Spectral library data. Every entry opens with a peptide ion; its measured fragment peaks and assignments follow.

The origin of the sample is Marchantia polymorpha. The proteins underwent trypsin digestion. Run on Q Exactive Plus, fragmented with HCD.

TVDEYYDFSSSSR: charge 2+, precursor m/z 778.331
101.07 12.6
102.06 15.5 <immonium E>
104.07 7.4
104.18 8.7
110.07 12.3
120.08 16.3 <immonium F>
129.10 22.2
130.09 9.7
136.08 29.9 <immonium Y>
159.08 7.5
171.04 9.7
171.11 9.3
173.13 100.0 <a2>
175.12 31.5 <y1>
186.12 9.9
187.11 8.5
189.17 8.8
201.12 24.8 <b2>
207.11 19.8 <internal FS-CO>
210.02 11.2
216.10 8.5
235.11 8.3 <internal FS>
245.08 23.2 <internal DE>
316.15 24.2 <b3>
323.61 7.8
348.90 8.8
473.95 9.5
523.25 10.7 <y5>
652.34 7.8
670.31 34.8 <y6>
683.76 10.0
769.36 14.1
785.34 33.4 <y7>
929.50 10.1
931.43 10.0
948.40 50.4 <y8>
1111.46 27.9 <y9>
1156.50 11.2
1240.49 22.1 <y10>
1355.54 70.9 <y11>
Match confidence: confident, 99%

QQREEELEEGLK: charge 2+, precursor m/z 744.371
129.10 25.0 <y1-H2O>
130.09 17.3 <y1-NH3>
147.11 37.8 <y1>
170.55 5.2
175.12 17.1
249.12 5.2
260.20 8.9 <y2>
277.12 11.5
317.22 25.0 <y3>
327.13 5.2
328.19 6.9
333.19 10.6
345.14 7.7
428.25 9.3 <y4-H2O>
446.26 14.6 <y4>
458.22 11.7
512.74 6.4 <b8-H2O++>
521.74 7.5 <b8++>
605.77 10.2 <b10-H2O++>
614.78 9.7 <b10++>
629.40 11.2
643.29 16.0
671.31 9.5 <b5>
688.39 6.8 <y6>
726.85 15.6
735.36 83.6 <precursor-H2O++>
735.86 100.0 <precursor-NH3++>
783.33 5.9 <b6-NH3>
800.35 12.7 <b6>
881.41 16.5
913.43 12.7 <b7>
1009.46 20.0
1025.46 5.5 <b8-NH3>
1042.48 18.5 <b8>
1075.52 9.2 <y9>
1143.52 5.3 <a9>
1171.52 18.1 <b9>
1228.54 21.2 <b10>
1313.62 7.1
1341.63 19.6 <b11>
Match confidence: confident, 99%

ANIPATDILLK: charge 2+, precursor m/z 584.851
120.08 3.9
129.10 3.2 <y1-H2O>
130.09 2.3 <y1-NH3>
136.08 6.7
141.07 3.7
141.10 2.1 <internal PA-CO>
147.11 6.0 <y1>
158.09 3.8 <a2>
169.06 10.8 <b2-NH3>
169.10 3.3 <internal PA>
175.12 1.5
186.09 100.0 <b2>
200.14 1.4
201.12 1.6
249.16 1.4
254.15 6.5
260.20 2.2 <y2>
270.14 1.9 <internal PAT>
271.18 5.5 <a3>
299.17 7.5 <b3>
310.18 2.4
373.28 3.8 <y3>
385.17 8.5 <internal PATD>
426.76 3.6 <y8-H2O++>
435.77 30.6 <y8++>
443.25 1.8 <internal TDIL>
470.26 1.9
480.24 1.5
486.36 4.1 <y4>
492.31 2.8 <y9++>
498.25 8.7 <internal PATDI>
593.32 2.0
601.39 1.3 <y5>
611.34 10.6 <internal PATDIL>
696.43 1.9
702.44 6.6 <y6>
724.42 5.4
773.48 9.7 <y7>
870.53 81.5 <y8>
983.60 3.7 <y9>
Match confidence: confident, 99%

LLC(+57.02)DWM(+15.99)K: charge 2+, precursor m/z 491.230
120.08 6.8
129.10 12.0 <y1-H2O>
130.09 6.4 <y1-NH3>
133.04 12.6 <immonium C(cam)>
136.08 6.2
147.11 9.2 <y1>
157.13 2.9
159.09 3.2 <immonium W>
169.13 2.8
173.13 9.1
175.12 5.8
199.18 100.0 <a2>
201.12 6.6
215.14 2.7
227.17 20.7 <b2>
230.15 3.7 <y2-CH4SO>
244.16 5.2
246.13 2.8 <internal LC(+57.02)-CO>
274.12 3.5 <internal LC(+57.02)>
276.06 8.6 <internal C(+57.02)D>
294.15 13.9 <y2>
378.14 4.9 <y5++>
416.23 8.6 <y3-CH4SO>
434.15 3.1
434.69 4.8 <y6++>
462.14 10.6 <internal C(+57.02)DW>
480.23 14.9 <y3>
531.25 6.6 <y4-CH4SO>
586.32 3.0
595.25 12.5 <y4>
609.18 5.9 <internal C(+57.02)DWM(+15.99)>
667.34 4.8
673.38 2.7
674.26 3.7
691.28 57.6 <y5-CH4SO>
737.27 3.1 <y5-H2O>
738.25 3.9 <y5-NH3>
755.28 64.3 <y5>
804.37 16.6 <y6-CH4SO>
868.37 19.8 <y6>
Match confidence: confident, 99%

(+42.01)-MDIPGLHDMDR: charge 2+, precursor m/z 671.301
104.05 3.6 <immonium M>
104.49 5.9
120.08 11.9
129.10 2.9
136.08 5.0
146.06 5.8 <a1>
147.11 3.3
155.08 5.2 <internal PG>
174.06 18.7 <b1>
175.12 14.4 <y1>
183.15 5.9 <internal IP-CO>
187.14 2.8
201.12 13.1
211.14 3.4 <internal IP>
249.12 4.9
268.17 2.9 <internal IPG>
277.12 5.3
289.08 31.4 <b2>
337.14 3.8 <y5++>
374.17 8.2 <a3>
393.68 3.4 <y6++>
402.17 7.9 <b3>
405.22 2.8 <internal PGLH>
421.19 11.2 <y3>
461.71 3.8 <y8-H2O++>
470.72 76.5 <y8++>
527.26 7.2 <y9++>
536.21 7.2 <y4>
673.27 12.9 <y5>
732.39 4.4
766.32 6.3
786.35 3.0 <y6>
843.38 12.4 <y7>
922.42 2.8 <y8-H2O>
923.41 3.3 <y8-NH3>
940.43 100.0 <y8>
942.52 2.9
1039.58 4.6
1053.52 2.7 <y9>
1168.54 2.6 <y10>
Match confidence: confident, 99%